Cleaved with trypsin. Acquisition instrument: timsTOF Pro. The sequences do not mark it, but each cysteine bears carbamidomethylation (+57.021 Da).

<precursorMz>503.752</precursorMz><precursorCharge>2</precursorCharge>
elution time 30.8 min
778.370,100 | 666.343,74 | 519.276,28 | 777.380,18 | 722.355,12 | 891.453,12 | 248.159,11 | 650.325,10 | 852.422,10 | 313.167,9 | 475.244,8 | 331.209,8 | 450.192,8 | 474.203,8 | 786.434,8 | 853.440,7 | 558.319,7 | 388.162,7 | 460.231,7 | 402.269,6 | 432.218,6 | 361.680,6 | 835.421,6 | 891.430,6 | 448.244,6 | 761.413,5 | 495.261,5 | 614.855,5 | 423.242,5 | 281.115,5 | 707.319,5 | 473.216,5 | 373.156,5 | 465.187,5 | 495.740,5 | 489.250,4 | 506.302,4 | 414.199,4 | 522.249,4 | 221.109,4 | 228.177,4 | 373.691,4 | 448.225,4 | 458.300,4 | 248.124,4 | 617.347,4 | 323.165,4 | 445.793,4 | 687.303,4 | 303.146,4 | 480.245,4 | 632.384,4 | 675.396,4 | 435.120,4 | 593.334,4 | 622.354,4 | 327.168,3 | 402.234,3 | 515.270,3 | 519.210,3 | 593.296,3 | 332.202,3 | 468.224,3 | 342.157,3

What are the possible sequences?
GPWFAAETK - almost certain

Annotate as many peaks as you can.
mz,ion
248.16,y2+
313.17,a3+
448.24,y4+
475.24,y8++
519.28,y5+
666.34,y6+
852.42,y7+

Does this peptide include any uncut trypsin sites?
None.